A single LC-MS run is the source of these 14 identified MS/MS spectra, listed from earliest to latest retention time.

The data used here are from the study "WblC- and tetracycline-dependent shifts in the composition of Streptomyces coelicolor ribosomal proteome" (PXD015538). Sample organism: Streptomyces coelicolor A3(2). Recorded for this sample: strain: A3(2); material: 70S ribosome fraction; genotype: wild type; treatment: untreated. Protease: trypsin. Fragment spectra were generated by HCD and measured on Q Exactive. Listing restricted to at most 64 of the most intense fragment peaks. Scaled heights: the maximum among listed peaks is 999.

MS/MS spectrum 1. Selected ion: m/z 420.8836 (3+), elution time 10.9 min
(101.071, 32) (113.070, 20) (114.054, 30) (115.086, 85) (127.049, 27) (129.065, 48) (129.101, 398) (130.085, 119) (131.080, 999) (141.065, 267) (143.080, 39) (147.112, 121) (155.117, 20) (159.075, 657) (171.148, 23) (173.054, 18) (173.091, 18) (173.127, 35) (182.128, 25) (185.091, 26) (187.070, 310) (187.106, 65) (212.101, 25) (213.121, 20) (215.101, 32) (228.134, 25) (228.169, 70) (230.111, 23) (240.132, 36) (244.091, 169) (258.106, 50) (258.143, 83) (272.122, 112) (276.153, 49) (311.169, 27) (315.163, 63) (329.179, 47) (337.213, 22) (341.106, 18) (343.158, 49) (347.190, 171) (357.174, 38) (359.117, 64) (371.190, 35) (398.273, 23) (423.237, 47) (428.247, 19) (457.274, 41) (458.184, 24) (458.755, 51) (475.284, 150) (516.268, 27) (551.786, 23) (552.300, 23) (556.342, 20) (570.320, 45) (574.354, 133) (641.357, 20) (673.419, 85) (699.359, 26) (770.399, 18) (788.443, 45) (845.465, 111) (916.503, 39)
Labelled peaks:
internal AG-28: 101.071
internal AA-28: 115.086
internal AG: 129.065
y1-18: 129.101
y1-17: 130.085
a2: 131.080
b2-18: 141.065
internal AA: 143.080
y1: 147.112
b2: 159.075
internal GD: 173.054
internal AD: 187.070
internal DV-28: 187.106
b3-18: 212.101
internal DV: 215.101
internal VK: 228.169
b3: 230.111
internal DAG: 244.091
internal AAD: 258.106
y2-18: 258.143
internal GDV: 272.122
y2: 276.153
y3-18: 329.179
y6^2: 337.213
internal AGDV: 343.158
y3: 347.190
internal DAGD: 359.117
internal GDVV: 371.190
internal VVKA: 398.273
y8^2: 423.237
internal VKAE: 428.247
y4-18: 457.274
y9^2: 458.755
y4: 475.284
y10^2: 516.268
y11^2: 551.786
y5-18: 556.342
y5: 574.354
y6: 673.419
y7: 788.443
y8: 845.465
y9: 916.503
Best match: SAADAGDVVKAEK
Reliability: near certain
Modified residues: none | Bond coverage: 11 of 12 | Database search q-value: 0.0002 | Measured neutral mass: 1259.629 Da

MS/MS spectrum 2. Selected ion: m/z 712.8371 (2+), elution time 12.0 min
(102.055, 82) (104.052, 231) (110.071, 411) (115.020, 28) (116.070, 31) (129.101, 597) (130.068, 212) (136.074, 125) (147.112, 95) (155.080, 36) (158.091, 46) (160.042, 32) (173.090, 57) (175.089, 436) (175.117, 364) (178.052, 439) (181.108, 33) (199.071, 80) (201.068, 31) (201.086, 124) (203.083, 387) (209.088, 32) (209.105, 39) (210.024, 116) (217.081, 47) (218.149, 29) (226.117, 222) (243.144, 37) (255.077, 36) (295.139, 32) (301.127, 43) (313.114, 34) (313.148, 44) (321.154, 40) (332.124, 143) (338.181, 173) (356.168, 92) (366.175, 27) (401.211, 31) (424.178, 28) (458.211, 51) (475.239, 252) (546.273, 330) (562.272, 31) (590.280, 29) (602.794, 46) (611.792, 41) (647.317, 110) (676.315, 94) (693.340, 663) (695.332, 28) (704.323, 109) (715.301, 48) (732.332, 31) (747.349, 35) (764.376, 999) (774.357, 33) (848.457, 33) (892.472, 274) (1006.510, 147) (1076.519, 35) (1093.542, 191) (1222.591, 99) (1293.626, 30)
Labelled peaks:
immonium E: 102.055
immonium M: 104.052
immonium H: 110.071
immonium Y: 136.074
y1-17: 158.091
internal AE-28: 173.090
a2: 175.089
y1: 175.117
internal ES-18: 199.071
internal AE: 201.086
b2: 203.083
internal ES: 217.081
internal NK: 243.144
internal HY: 301.127
y2-17: 321.154
b3: 332.124
y2: 338.181
internal FAH: 356.168
internal SNKA: 401.211
y3-17: 458.211
y3: 475.239
y4: 546.273
y10-18^2: 602.794
y10^2: 611.792
y11^2: 647.317
y5-17: 676.315
y5: 693.340
precursor-17^2: 704.323
b7-17: 715.301
b7: 732.332
y6-17: 747.349
y6: 764.376
y7: 892.472
y8: 1006.510
y9-17: 1076.519
y9: 1093.542
y10: 1222.591
y11: 1293.626
Best match: MAESNKAFAHYR
Reliability: near certain
Modified residues: none | Bond coverage: 11 of 11 | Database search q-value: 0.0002 | Measured neutral mass: 1423.660 Da

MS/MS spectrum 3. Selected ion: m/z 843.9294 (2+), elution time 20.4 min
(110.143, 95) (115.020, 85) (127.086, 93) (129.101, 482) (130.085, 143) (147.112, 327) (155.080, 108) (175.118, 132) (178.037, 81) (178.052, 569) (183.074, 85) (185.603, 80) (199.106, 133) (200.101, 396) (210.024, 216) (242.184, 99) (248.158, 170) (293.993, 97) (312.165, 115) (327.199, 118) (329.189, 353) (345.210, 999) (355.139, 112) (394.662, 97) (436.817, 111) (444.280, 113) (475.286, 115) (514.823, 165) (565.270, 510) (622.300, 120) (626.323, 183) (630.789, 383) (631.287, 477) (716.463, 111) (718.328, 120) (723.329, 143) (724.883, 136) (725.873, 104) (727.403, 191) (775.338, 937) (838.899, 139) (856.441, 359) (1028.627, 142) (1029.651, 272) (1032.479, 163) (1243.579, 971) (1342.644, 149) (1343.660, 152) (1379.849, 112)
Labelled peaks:
y1-18: 129.101
y1-17: 130.085
y1: 147.112
y2: 248.158
y3-18: 327.199
y3: 345.210
y4: 444.280
b12^2: 622.300
b7: 727.403
b8: 856.441
b12: 1243.579
b13: 1342.644
Best match: ARVESALESGQDVPTK
Reliability: very likely
Modified residues: none | Bond coverage: 6 of 15 | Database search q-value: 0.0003 | Measured neutral mass: 1685.844 Da

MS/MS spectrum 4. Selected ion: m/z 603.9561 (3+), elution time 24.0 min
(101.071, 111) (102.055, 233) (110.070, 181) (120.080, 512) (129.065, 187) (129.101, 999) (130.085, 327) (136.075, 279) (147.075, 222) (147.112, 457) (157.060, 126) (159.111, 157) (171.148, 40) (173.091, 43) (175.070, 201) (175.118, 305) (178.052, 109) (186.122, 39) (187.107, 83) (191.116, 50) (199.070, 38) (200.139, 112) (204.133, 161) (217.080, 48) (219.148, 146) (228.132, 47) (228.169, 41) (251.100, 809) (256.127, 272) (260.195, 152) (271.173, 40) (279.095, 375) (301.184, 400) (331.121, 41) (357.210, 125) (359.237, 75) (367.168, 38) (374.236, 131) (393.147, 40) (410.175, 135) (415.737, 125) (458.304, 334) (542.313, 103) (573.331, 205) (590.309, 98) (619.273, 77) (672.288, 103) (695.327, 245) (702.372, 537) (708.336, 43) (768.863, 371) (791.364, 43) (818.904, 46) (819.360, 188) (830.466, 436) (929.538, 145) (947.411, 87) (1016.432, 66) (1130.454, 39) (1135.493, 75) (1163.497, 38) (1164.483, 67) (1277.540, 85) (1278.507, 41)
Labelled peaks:
immonium Q: 101.071
immonium E: 102.055
immonium F: 120.080
y1-18: 129.101
y1-17: 130.085
a2: 147.075
y1: 147.112
b2-18: 157.060
b2: 175.070
b3-18: 256.127
y2: 260.195
internal SEN: 331.121
y3-17: 357.210
y3: 374.236
y5: 590.309
y12^2: 695.327
y13^2: 768.863
Best match: SSVFAERDAEQSENLK
Reliability: very likely
Modified residues: none | Bond coverage: 7 of 15 | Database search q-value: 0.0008 | Measured neutral mass: 1808.846 Da
Likely interfering peptide: DYVKEDVAIR, 2+, precursor 604.32. Ions: y1 175.118, b2 279.095, y3 359.237, y4 458.304, y5 573.331, y6 702.372, y7 830.466, y8 929.538

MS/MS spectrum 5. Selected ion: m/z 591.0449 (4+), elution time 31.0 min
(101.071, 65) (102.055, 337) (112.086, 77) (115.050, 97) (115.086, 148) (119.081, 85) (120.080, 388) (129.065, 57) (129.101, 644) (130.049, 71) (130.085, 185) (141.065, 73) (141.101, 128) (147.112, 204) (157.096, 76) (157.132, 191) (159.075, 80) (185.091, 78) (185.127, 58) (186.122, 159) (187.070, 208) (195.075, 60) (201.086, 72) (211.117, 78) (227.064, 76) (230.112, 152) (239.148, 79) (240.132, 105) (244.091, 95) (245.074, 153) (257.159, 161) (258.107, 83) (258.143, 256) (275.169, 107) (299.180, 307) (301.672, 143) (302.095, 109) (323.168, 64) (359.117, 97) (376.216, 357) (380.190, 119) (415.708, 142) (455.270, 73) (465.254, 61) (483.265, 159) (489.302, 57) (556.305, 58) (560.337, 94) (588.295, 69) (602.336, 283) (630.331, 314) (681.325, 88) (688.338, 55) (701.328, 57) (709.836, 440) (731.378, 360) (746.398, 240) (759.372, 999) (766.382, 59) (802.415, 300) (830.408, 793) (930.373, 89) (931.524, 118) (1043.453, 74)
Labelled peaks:
immonium Q: 101.071
immonium E: 102.055
immonium R-17: 112.086
internal GG: 115.050
a2: 115.086
immonium F: 120.080
y1-18: 129.101
y1-17: 130.085
y1: 147.112
internal PS-28: 157.096
internal AI-28: 157.132
internal GE-28: 159.075
internal PS: 185.091
internal AI: 185.127
internal GK: 186.122
internal GE: 187.070
internal EA: 201.086
internal ED-18: 227.064
internal TQ: 230.112
internal GGE: 244.091
internal ED: 245.074
y2-18: 257.159
internal GEA: 258.107
y2-17: 258.143
y2: 275.169
b3: 299.180
internal GED: 302.095
internal GGED: 359.117
y3: 376.216
b7^2: 380.190
b8^2: 415.708
a5: 455.270
b5-18: 465.254
b5: 483.265
y4: 489.302
y5: 560.337
y11^2: 588.295
a6: 602.336
b6: 630.331
y13^2: 681.325
y14-17^2: 701.328
y14^2: 709.836
a7: 731.378
y7: 746.398
b7: 759.372
y15^2: 766.382
a8: 802.415
b8: 830.408
Best match: AARPSFEAIGGEDEGKGEAITQK
Reliability: near certain
Modified residues: none | Bond coverage: 14 of 22 | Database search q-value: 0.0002 | Measured neutral mass: 2360.150 Da

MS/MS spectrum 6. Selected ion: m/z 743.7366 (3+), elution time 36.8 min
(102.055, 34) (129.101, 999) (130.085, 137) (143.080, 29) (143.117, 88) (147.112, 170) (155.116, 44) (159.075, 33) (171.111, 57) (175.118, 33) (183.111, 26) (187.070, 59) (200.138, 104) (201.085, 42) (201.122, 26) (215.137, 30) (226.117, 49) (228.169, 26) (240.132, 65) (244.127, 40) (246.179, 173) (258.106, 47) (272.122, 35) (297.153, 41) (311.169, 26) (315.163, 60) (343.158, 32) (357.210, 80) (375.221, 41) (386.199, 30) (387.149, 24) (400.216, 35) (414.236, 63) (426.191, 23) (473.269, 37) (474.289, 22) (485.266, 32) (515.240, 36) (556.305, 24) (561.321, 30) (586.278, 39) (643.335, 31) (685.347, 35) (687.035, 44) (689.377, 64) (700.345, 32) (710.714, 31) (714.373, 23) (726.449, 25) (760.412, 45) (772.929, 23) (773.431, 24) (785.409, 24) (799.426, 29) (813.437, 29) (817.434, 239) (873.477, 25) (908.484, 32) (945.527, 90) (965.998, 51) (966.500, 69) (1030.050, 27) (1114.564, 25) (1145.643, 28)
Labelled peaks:
immonium E: 102.055
y1-18: 129.101
y1-17: 130.085
internal AA: 143.080
a2: 143.117
y1: 147.112
internal AS: 159.075
b2: 171.111
internal SL-18: 183.111
internal DA: 187.070
internal AK: 200.138
internal AE: 201.085
internal SL: 201.122
y2-18: 228.169
internal KD: 244.127
y2: 246.179
internal DAA: 258.106
internal AAE: 272.122
internal AKD: 315.163
y3-18: 357.210
y3: 375.221
internal AKDA: 386.199
internal DAAE: 387.149
y9-18^2: 400.216
b4: 414.236
y10^2: 473.269
y4: 474.289
b5: 485.266
b6: 556.305
y5: 561.321
b7: 685.347
y21^3: 687.035
y7: 689.377
y22^3: 710.714
y8: 760.412
y16^2: 772.929
y16^2 M+1: 773.431
b17^2: 799.426
b8: 813.437
y9: 817.434
y19^2: 908.484
y10: 945.527
y20^2: 965.998
y20^2 M+1: 966.500
y21^2: 1030.050
y12: 1145.643
Best match: VAKDAAEKAAESLKGAGASVEVK
Reliability: near certain
Modified residues: none | Bond coverage: 19 of 22 | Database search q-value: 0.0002 | Measured neutral mass: 2228.188 Da

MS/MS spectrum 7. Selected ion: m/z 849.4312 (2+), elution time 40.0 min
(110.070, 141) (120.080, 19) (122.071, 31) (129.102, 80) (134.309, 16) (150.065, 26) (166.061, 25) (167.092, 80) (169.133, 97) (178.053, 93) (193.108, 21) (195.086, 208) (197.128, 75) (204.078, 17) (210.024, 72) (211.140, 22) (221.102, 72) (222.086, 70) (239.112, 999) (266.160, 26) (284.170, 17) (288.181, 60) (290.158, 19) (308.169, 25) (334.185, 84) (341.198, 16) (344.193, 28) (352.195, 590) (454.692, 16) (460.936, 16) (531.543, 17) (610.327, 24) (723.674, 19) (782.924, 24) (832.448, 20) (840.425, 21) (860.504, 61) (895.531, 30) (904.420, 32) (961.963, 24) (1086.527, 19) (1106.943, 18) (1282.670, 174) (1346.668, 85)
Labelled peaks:
immonium H: 110.070
immonium F: 120.080
y1-18: 129.102
internal GH-28: 167.092
internal PV-28: 169.133
internal GH: 195.086
internal PV: 197.128
b2-18: 221.102
b2: 239.112
y2-18: 266.160
y2: 284.170
b3-18: 334.185
y3: 341.198
internal PVF: 344.193
b3: 352.195
y6-64: 610.327
precursor-18^2: 840.425
y8: 904.420
y12-64: 1282.670
y12: 1346.668
Best match: THIPVFVTESM(+15.99)VGHK
Reliability: very likely
Modified residues: oxidation on M11 | Bond coverage: 5 of 14 | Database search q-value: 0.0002 | Measured neutral mass: 1696.848 Da

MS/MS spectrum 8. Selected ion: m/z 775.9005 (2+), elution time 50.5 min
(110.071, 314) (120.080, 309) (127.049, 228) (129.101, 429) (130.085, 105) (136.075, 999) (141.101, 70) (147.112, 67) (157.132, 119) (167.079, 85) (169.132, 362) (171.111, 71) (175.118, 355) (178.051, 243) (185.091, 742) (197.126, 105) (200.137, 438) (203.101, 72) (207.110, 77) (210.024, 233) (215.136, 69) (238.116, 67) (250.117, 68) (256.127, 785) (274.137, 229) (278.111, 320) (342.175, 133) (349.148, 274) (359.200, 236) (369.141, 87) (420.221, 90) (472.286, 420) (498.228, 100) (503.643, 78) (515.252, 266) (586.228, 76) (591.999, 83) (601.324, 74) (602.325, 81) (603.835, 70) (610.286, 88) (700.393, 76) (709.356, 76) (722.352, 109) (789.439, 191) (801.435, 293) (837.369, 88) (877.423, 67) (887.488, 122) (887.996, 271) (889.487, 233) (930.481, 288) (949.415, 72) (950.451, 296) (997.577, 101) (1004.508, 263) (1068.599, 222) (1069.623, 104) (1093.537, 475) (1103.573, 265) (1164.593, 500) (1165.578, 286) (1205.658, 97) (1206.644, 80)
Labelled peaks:
immonium Y: 136.075
y1: 175.118
b2-18: 185.091
b2: 203.101
b3-18: 256.127
b3: 274.137
y3-17: 342.175
y3: 359.200
y4: 472.286
y5: 601.324
y6: 700.393
y7: 801.435
y8: 930.481
y9: 1093.537
y10: 1164.593
Best match: TTAIAYETVELPSR
Reliability: near certain
Modified residues: none | Bond coverage: 11 of 13 | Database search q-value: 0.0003 | Measured neutral mass: 1549.786 Da

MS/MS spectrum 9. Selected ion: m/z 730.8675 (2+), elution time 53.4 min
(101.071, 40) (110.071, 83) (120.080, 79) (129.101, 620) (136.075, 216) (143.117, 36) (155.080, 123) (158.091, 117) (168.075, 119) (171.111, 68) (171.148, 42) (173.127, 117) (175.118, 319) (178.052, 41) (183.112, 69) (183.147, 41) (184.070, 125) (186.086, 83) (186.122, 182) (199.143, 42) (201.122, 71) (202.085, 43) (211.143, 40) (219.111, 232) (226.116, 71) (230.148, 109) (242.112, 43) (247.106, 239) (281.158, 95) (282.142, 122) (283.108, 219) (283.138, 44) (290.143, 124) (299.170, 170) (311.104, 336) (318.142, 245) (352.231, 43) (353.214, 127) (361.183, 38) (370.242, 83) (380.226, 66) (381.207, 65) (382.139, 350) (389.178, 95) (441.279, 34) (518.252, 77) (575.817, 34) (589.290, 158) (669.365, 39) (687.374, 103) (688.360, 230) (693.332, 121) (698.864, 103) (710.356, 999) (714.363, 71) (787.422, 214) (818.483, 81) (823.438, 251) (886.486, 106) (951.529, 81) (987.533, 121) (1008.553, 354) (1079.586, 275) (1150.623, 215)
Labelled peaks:
immonium F: 120.080
immonium Y: 136.075
internal PG: 155.080
y1-17: 158.091
y1: 175.118
internal IP-28: 183.147
internal GK: 186.122
internal IP: 211.143
internal PGS: 242.112
b2-64: 247.106
a2: 283.108
b2: 311.104
b3-64: 318.142
internal AGKI: 370.242
b3: 382.139
b4-64: 389.178
y11^2: 575.817
b7-64: 687.374
y6-17: 693.332
precursor-64^2: 698.864
y6: 710.356
y7: 823.438
y8: 951.529
y9: 1008.553
y10: 1079.586
y11: 1150.623
Best match: M(+15.99)YAAGKIPGSFFR
Reliability: near certain
Modified residues: oxidation on M1 | Bond coverage: 7 of 12 | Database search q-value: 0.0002 | Measured neutral mass: 1459.720 Da

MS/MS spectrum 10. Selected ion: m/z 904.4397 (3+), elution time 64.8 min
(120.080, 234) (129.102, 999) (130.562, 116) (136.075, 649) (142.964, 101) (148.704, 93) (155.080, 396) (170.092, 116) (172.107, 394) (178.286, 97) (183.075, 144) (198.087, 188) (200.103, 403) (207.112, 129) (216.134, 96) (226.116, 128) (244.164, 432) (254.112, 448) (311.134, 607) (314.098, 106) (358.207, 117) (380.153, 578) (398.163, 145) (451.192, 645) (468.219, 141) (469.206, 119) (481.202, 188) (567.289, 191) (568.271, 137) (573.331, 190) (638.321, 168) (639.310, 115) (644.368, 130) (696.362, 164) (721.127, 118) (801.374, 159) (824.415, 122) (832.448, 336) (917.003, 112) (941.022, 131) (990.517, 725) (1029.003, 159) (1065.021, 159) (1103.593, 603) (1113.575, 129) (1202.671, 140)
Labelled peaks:
y1-18: 129.102
immonium Y: 136.075
a2: 172.107
b2-17: 183.075
b2: 200.103
internal SK: 216.134
y2: 244.164
b3-17: 254.112
b4-17: 311.134
y3: 358.207
b5-17: 398.163
b6-18: 468.219
b6-17: 469.206
b7-18: 567.289
b7-17: 568.271
y5: 573.331
b8-18: 638.321
b8-17: 639.310
y6: 644.368
b9-18: 801.374
y8: 832.448
y10: 990.517
y11: 1103.593
y12: 1202.671
Best match: QAAGSAVAYLDDDTMVLSATSASKNPK
Reliability: very likely
Modified residues: none | Bond coverage: 9 of 26 | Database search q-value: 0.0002 | Measured neutral mass: 2710.297 Da

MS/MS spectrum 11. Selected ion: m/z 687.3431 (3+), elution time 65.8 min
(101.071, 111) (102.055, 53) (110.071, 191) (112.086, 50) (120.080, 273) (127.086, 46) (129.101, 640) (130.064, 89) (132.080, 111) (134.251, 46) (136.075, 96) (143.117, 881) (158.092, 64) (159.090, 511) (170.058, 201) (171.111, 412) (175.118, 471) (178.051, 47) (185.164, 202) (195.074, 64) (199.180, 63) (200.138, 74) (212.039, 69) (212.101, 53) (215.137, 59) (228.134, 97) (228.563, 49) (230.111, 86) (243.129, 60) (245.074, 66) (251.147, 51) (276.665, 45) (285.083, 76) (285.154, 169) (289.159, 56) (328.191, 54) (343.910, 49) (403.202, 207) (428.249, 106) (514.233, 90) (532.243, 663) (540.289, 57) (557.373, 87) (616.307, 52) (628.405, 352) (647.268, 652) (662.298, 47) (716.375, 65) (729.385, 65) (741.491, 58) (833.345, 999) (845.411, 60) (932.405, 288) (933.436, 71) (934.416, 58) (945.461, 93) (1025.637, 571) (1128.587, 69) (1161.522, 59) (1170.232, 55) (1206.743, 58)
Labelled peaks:
immonium Q: 101.071
immonium E: 102.055
immonium R-17: 112.086
a2: 143.117
y1-17: 158.092
immonium W: 159.090
b2: 171.111
y1: 175.118
internal QV-28: 200.138
internal TQ-18: 212.101
internal QV: 228.134
internal TQ: 230.111
internal DE: 245.074
y2: 289.159
y3: 403.202
internal LGEK: 428.249
y4-18: 514.233
y4: 532.243
y5: 647.268
y6: 833.345
y7: 932.405
y16^2: 945.461
b11: 1128.587
y9: 1161.522
Best match: GILGEKLGMTQVWDENNR
Reliability: near certain
Modified residues: none | Bond coverage: 9 of 17 | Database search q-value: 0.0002 | Measured neutral mass: 2059.007 Da

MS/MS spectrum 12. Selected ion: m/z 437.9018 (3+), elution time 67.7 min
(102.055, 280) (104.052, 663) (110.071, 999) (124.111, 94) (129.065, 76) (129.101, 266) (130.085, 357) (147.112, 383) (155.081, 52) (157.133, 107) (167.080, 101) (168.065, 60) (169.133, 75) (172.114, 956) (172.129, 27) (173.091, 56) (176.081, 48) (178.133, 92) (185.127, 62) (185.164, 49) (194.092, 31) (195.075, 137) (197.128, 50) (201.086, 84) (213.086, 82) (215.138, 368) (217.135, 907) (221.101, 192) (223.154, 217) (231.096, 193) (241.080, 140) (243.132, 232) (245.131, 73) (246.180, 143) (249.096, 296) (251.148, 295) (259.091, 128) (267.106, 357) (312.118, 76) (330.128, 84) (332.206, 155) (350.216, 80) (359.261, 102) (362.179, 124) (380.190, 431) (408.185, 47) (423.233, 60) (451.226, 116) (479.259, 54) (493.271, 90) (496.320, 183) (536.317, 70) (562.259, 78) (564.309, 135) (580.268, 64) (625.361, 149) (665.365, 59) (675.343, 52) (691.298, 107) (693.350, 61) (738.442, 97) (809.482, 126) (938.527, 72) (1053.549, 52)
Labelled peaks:
immonium E: 102.055
immonium M: 104.052
immonium H: 110.071
y1-18: 129.101
y1-17: 130.085
y1: 147.112
a2: 217.135
b2: 245.131
y2: 246.180
internal EEA-18: 312.118
internal EEA: 330.128
internal HLV: 350.216
y3: 359.261
internal LEH-18: 362.179
internal LEH: 380.190
internal ALEH: 451.226
internal EHLV: 479.259
internal LEHL: 493.271
y4: 496.320
y5: 625.361
y6: 738.442
y7: 809.482
y8: 938.527
Best match: MLEEALEHLVK
Reliability: near certain
Modified residues: none | Bond coverage: 9 of 10 | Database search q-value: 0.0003 | Measured neutral mass: 1310.684 Da

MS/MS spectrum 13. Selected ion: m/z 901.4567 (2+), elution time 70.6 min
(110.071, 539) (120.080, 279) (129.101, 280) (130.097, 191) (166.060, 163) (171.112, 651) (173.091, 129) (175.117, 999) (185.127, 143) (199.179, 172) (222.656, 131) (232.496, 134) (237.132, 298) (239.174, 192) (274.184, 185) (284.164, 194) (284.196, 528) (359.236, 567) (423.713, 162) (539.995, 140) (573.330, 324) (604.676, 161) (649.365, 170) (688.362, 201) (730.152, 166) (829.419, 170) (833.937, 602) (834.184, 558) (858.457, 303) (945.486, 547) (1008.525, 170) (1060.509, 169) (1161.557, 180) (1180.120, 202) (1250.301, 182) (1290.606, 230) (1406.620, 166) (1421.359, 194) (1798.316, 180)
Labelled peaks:
b2: 171.112
y1: 175.117
internal AI: 185.127
b3: 284.196
y3: 359.236
y5: 573.330
y6: 688.362
y8: 858.457
y9: 945.486
y10: 1060.509
y11: 1161.557
y12: 1290.606
Best match: VAILDETDSGLDVDALR
Reliability: near certain
Modified residues: none | Bond coverage: 11 of 16 | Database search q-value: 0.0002 | Measured neutral mass: 1800.899 Da

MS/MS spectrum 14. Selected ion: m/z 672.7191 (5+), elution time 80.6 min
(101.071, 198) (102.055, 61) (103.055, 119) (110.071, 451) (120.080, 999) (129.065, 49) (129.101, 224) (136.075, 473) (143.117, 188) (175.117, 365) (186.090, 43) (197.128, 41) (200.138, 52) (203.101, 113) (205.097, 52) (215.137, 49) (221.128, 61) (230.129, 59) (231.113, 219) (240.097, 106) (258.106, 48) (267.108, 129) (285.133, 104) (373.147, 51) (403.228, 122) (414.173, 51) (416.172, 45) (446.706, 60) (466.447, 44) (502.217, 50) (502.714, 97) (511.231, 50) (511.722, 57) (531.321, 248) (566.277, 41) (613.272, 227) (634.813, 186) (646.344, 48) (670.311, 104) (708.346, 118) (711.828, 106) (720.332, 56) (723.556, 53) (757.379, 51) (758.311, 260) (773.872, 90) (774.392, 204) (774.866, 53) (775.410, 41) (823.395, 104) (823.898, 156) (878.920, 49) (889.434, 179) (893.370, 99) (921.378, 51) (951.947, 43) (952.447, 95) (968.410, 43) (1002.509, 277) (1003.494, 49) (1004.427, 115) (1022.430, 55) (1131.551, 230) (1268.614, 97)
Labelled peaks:
a1: 101.071
immonium E: 102.055
immonium H: 110.071
immonium F: 120.080
immonium Y: 136.075
y1: 175.117
internal LT-18: 197.128
internal FG: 205.097
internal LT: 215.137
internal VM: 231.113
internal EQ-18: 240.097
internal EQ: 258.106
internal HE: 267.108
internal FH: 285.133
b3-18: 373.147
y3: 403.228
internal FHE: 414.173
internal MFH: 416.172
b9-18^2: 511.231
b9-17^2: 511.722
y4: 531.321
y9^2: 566.277
b11-18^2: 613.272
y10^2: 634.813
y5: 646.344
b12-17^2: 670.311
y11^2: 708.346
b13-18^2: 720.332
y6-17: 757.379
b7-17: 758.311
y12^2: 773.872
y19^3: 774.392
y13^2: 823.395
y13^2 M+1: 823.898
y14-17^2: 878.920
y7: 889.434
b8-17: 921.378
y15^2: 951.947
y15^2 M+1: 952.447
y8: 1002.509
b9-17: 1022.430
y9: 1131.551
y10: 1268.614
Best match: QFDGRGNYTFGLTEQVMFHEIDQDKIDR
Reliability: very likely
Modified residues: none | Bond coverage: 13 of 27 | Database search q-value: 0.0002 | Measured neutral mass: 3358.559 Da